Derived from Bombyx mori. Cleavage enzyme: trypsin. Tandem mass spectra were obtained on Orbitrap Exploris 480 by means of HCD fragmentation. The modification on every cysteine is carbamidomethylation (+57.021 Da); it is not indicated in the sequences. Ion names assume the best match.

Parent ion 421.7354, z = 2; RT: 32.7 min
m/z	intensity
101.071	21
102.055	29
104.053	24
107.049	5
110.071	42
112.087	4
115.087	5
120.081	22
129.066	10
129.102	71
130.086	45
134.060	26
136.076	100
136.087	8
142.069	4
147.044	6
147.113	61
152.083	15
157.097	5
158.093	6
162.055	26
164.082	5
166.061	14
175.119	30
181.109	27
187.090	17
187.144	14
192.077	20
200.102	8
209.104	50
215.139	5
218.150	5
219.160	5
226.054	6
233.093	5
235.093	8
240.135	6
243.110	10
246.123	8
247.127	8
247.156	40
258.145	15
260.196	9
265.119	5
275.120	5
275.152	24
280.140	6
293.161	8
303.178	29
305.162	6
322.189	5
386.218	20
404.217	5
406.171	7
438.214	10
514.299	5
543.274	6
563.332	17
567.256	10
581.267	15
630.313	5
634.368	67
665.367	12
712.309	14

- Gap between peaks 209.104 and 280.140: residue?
  The peaks are 71.036 apart, matching alanine (A) with residue mass 71.037.

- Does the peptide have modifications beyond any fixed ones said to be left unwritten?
  None.

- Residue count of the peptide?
  It contains 7 residues.

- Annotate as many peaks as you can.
  y1 +R (175.119); y2 +F (322.189); y4 +QI (563.332); y5 +A (634.368); y6^2 +H (386.218); b2 +AH (209.104); b3 +A (280.140); y1-17 (158.093); y2-17 (305.162); a2 (181.109); Imm-Q (101.071); Imm-H (110.071); Imm-R-17 (112.087); Imm-F (120.081)

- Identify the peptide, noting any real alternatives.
  1. AHAQIFR (confidence 99%)

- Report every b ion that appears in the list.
  b2 and b3.